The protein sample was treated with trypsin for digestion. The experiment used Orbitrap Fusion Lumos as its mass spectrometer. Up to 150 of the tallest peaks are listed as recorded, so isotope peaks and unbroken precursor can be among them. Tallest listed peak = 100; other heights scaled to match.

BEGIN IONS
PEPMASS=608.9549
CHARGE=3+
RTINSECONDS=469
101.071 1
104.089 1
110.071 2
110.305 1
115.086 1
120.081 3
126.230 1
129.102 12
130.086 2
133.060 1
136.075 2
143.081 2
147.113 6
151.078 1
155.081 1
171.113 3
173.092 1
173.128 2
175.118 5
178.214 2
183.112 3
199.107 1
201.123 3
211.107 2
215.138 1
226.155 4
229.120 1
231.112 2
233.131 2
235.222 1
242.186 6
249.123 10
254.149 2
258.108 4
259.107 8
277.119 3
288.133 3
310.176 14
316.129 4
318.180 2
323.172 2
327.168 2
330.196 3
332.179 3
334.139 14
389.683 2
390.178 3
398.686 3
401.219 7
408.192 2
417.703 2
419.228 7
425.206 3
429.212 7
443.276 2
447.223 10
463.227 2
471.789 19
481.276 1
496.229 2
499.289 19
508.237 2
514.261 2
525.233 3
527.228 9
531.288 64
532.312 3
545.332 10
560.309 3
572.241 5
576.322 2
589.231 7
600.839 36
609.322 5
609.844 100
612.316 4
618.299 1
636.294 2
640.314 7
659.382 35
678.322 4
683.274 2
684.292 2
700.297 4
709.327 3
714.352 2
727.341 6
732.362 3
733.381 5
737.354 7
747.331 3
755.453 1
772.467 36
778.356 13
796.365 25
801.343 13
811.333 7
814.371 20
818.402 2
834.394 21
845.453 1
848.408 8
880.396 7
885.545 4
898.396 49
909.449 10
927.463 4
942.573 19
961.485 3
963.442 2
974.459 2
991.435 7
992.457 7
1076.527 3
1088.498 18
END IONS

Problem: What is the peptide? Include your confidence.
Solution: M(+15.99)LEHLSSLPTQM(+15.99)DYK (confidence 99%)

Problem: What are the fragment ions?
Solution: 147.11 y1; 310.18 y2; 425.21 y3; 572.24 y4; 700.30 y5; 801.34 y6; 898.40 y7; 527.23 b4; 640.31 b5; 727.34 b6; 814.37 b7; 927.46 b8; 129.10 y1-H2O; 130.09 y1-NH3; 508.24 y4-CH4SO; 636.29 y5-CH4SO; 683.27 y5-NH3; 834.39 y7-CH4SO; 880.40 y7-H2O; 463.23 b4-CH4SO; 709.33 b6-H2O; 796.37 b7-H2O; 398.69 b7-H2O^2+; 909.45 b8-H2O; 618.30 b11-H2O^2+; 233.13 a2; 612.32 a5; 327.17 int PTQ; 589.23 int PTQM(+15.99)D; 101.07 immonium Q; 110.07 immonium H; 136.08 immonium Y